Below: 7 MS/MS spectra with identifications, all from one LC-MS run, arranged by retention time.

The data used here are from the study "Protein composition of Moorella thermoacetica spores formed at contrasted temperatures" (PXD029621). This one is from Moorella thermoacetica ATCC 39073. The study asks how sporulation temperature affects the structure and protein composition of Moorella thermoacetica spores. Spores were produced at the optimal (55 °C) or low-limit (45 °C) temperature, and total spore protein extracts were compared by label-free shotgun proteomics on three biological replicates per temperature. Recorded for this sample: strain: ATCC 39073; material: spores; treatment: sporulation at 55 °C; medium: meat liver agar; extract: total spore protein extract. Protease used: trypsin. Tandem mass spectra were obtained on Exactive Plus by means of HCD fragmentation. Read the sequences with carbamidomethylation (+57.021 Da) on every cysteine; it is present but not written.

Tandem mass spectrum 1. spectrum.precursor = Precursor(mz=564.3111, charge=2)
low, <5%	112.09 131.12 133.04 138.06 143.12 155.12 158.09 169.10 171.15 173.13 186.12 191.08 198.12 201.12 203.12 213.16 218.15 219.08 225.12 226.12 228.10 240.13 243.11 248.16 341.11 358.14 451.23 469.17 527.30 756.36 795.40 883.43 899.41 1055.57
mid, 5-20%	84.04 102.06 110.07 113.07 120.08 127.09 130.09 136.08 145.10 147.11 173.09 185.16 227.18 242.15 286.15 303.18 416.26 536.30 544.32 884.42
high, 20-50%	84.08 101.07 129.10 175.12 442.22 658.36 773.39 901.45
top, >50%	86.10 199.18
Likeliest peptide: LLQDNQIQR [0.99]
Theoretical neutral mass: 1126.6095 Da | Mass error: -1.6 ppm
Labelled peaks:
mz,ion
84.04,immonium Q-NH3
86.10,immonium L/I
101.07,immonium Q
112.09,immonium R-NH3
158.09,y1-NH3+
175.12,y1+
199.18,a2+
227.18,b2+
242.15,int LQ
243.11,int NQ
286.15,y2-NH3+
303.18,y2+
358.14,int QDN
416.26,y3+
442.22,y7-H2O++
451.23,y7++
527.30,y4-NH3+
544.32,y4+
658.36,y5+
756.36,y6-NH3+
773.39,y6+
883.43,y7-H2O+
884.42,y7-NH3+
901.45,y7+

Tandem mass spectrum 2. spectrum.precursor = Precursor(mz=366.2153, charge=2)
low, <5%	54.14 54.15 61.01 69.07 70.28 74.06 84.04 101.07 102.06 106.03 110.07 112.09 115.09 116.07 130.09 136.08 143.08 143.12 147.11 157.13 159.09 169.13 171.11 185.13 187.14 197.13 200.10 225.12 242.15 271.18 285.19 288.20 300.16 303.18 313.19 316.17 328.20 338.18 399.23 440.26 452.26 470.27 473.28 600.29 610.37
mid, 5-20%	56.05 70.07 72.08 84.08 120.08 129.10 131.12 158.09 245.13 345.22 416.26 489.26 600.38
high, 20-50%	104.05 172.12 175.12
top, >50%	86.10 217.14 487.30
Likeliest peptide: MIAAGLR [0.99]
Theoretical neutral mass: 730.4160 Da | Mass error: +0.1 ppm
Labelled peaks:
mz,ion
86.10,immonium L/I
104.05,immonium M
112.09,immonium R-NH3
115.09,int AA-CO
143.08,int AA
143.12,int GL-CO
157.13,int IA-CO
158.09,y1-NH3+
171.11,int GL
175.12,y1+
185.13,int IA
200.10,int AAG
217.14,a2+
242.15,int AGL
245.13,b2+
271.18,y2-NH3+
288.20,y2+
313.19,int IAAG
316.17,b3+
328.20,y3-NH3+
345.22,y3+
399.23,y4-NH3+
416.26,y4+
470.27,y5-NH3+
487.30,y5+
600.38,y6+

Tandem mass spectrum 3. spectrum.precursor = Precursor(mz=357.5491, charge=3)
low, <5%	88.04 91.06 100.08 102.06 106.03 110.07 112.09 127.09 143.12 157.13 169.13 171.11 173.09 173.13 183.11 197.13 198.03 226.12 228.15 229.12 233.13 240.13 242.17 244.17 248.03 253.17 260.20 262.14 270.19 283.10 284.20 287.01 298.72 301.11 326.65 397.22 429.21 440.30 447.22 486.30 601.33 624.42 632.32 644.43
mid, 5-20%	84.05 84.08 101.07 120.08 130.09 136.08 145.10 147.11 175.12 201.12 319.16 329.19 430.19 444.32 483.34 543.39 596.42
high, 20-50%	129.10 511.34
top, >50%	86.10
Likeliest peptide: IRLGALQGDK [0.99]
Theoretical neutral mass: 1069.6244 Da | Mass error: +1.0 ppm
Labelled peaks:
mz,ion
84.05,immonium Q-NH3
84.08,immonium K-NH3
86.10,immonium L/I
88.04,immonium D
101.07,immonium Q
112.09,immonium R-NH3
127.09,b2-NH3++
129.10,y1-H2O+
130.09,y1-NH3+
143.12,int LG-CO
147.11,y1+
171.11,int LG
253.17,b2-NH3+
262.14,y2+
270.19,b2+
301.11,int QGD
319.16,y3+
429.21,y4-H2O+
430.19,y4-NH3+
440.30,b4+
447.22,y4+
483.34,a5+
511.34,b5+
596.42,a6+
624.42,b6+

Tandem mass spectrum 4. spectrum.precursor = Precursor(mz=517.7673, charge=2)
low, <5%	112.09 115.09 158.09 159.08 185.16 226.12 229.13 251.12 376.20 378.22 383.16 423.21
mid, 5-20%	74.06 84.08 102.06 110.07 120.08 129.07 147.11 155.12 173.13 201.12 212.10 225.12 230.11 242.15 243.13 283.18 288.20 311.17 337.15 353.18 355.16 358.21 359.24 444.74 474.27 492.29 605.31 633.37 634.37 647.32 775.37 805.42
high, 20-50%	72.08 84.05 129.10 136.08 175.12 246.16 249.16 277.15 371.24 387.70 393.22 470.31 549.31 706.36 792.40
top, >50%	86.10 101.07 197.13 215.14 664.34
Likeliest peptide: AGTVTMDIAR [0.99]
Theoretical neutral mass: 1033.5226 Da | Mass error: -2.5 ppm
Labelled peaks:
mz,ion
72.08,immonium V
74.06,immonium T
86.10,immonium L/I
101.07,a2+
112.09,immonium R-NH3
129.07,b2+
158.09,y1-NH3+
175.12,y1+
212.10,b3-H2O+
229.13,y2-NH3+
230.11,b3+
246.16,y2+
311.17,b4-H2O+
359.24,y3+
444.74,y8-H2O++
474.27,y4+
605.31,y5+
706.36,y6+
805.42,y7+
Probable second peptide in the scan: EIQDGVFAR (2+), giving b2+ 243.13, y3+ 393.22, y4+ 492.29, y5+ 549.31, y6+ 664.34, y7+ 792.40

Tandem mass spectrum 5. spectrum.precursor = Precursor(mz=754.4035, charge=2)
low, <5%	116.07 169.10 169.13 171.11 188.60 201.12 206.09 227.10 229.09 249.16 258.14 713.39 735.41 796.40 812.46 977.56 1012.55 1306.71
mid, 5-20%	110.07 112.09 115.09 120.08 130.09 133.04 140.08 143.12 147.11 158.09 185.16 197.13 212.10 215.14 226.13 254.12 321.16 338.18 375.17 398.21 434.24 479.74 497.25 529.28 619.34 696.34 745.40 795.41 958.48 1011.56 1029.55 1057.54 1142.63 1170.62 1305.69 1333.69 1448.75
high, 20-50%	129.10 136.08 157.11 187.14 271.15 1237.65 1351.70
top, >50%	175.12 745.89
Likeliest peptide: RNPEAQVYVLYR [0.99]
Theoretical neutral mass: 1506.7943 Da | Mass error: -1.2 ppm
Labelled peaks:
mz,ion
112.09,immonium R-NH3
136.08,immonium Y
157.11,y1-H2O+
158.09,y1-NH3+
175.12,y1+
212.10,int NP
227.10,int PE
254.12,b2-NH3+
271.15,b2+
321.16,y2-NH3+
338.18,y2+
398.21,b7++
434.24,y3-NH3+
479.74,b8++
497.25,b4+
529.28,b9++
619.34,y10++
696.34,b6+
745.40,precursor-H2O++
745.89,precursor-NH3++
795.41,b7+
812.46,y6+
958.48,b8+
1011.56,y8+
1029.55,a9+
1057.54,b9+
1142.63,a10+
1170.62,b10+
1237.65,y10+
1305.69,a11+
1333.69,b11+
1351.70,y11+

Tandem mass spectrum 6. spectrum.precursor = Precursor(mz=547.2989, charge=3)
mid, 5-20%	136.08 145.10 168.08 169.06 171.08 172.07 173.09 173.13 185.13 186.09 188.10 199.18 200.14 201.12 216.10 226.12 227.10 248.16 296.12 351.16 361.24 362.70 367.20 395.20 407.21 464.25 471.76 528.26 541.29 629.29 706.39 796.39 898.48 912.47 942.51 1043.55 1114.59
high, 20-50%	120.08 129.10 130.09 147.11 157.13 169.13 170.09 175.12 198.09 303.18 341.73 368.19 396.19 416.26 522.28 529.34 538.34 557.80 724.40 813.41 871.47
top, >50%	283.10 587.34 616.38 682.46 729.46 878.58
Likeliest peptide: QGNLLATAFHPELTK [0.99]
Theoretical neutral mass: 1638.8730 Da | Mass error: +1.2 ppm
Labelled peaks:
mz,ion
120.08,immonium F
129.10,y1-H2O+
130.09,y1-NH3+
147.11,y1+
168.08,b2-H2O+
169.06,b2-NH3+
186.09,b2+
248.16,y2+
283.10,b3-NH3+
361.24,y3+
362.70,y6++
395.20,b4-H2O+
396.19,b4-NH3+
471.76,y8++
522.28,y9++
541.29,precursor-H2O+++
557.80,y10++
587.34,y5+
706.39,y6-H2O+
724.40,y6+
871.47,y7+
898.48,b9-H2O+
942.51,y8+
1043.55,y9+
1114.59,y10+
Probable second peptide in the scan: ALKEAGNEVISIIGAR (3+), giving y1+ 175.12, b2+ 185.13, y3+ 303.18, y4+ 416.26, y5+ 529.34, y6+ 616.38, y7+ 729.46, b8+ 813.41, b9+ 912.47

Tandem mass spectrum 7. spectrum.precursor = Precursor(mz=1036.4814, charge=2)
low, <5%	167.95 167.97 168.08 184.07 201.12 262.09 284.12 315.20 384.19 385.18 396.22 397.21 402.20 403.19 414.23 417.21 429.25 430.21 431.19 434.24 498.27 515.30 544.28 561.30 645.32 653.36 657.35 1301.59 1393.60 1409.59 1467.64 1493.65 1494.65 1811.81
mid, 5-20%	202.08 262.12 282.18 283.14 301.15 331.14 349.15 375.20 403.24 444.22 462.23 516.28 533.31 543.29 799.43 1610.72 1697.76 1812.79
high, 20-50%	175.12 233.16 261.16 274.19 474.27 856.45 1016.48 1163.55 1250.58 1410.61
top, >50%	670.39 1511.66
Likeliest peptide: LFNSVTCSFCGEPVAEVR [0.99]
Theoretical neutral mass: 2070.9503 Da | Mass error: -1.0 ppm
Labelled peaks:
mz,ion
175.12,y1+
184.07,int NS-H2O
201.12,int VT
202.08,int NS
233.16,a2+
261.16,b2+
262.09,int TC
262.12,int FN
274.19,y2+
283.14,int NSV-H2O
284.12,int GEP
301.15,int NSV
331.14,int FNS-H2O
349.15,int FNS
375.20,b3+
397.21,int EPVA
402.20,int NSVT
434.24,a4+
444.22,b4-H2O+
462.23,b4+
474.27,y4+
533.31,a5+
543.29,b5-H2O+
561.30,b5+
645.32,b6-NH3+
653.36,y6-NH3+
670.39,y6+
799.43,y7+
856.45,y8+
1016.48,y9+
1163.55,y10+
1250.58,y11+
1410.61,y12+
1493.65,y13-H2O+
1494.65,y13-H2O+ 13C
1511.66,y13+
1610.72,y14+
1697.76,y15+
1811.81,y16+